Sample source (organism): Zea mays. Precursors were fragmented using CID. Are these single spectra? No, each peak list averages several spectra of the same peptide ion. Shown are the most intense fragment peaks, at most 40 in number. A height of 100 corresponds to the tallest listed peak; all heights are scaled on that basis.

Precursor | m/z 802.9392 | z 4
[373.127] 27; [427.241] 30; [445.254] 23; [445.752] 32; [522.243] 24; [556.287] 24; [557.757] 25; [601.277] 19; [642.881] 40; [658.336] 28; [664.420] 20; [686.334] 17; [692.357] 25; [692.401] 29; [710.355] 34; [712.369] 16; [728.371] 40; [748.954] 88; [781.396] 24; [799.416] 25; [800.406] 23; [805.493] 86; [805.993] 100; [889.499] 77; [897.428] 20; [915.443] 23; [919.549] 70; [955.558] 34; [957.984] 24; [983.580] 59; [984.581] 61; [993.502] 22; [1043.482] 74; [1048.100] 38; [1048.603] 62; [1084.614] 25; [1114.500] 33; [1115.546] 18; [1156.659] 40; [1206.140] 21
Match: EALIETAADEAEGADILLVKPGLPYLDIIR
Confidence: 90%
Alternative assignments: n/a
Modified residues: none
Calculated monoisotopic mass: 3207.7279 Da
Matched intensity: 74%
Cleavages seen: 14 of 29
Stretches of unproven order: E1-I4, T6-A7, D9-E10, G13-A14, D15-I16, P21-L23, P24-R30
Peaks accounted for: 805.993 y14^2 13C; 748.954 y13^2; 805.493 y14^2; 889.499 y7; 1043.482 b10; 919.549 y16^2; 1048.603 y19^2 13C; 984.581 y8-H2O; 983.580 y18^2; 642.881 y11^2; 1156.659 y10; 728.371 b7; 1048.100 y19^2; 710.355 b7-H2O; 1114.500 b11; 427.241 b4; 692.401 y12^2; 373.127 int. EGAD; 799.416 b8; 781.396 b8-H2O; 556.287 b5; 800.406 b8 13C; 445.254 y7^2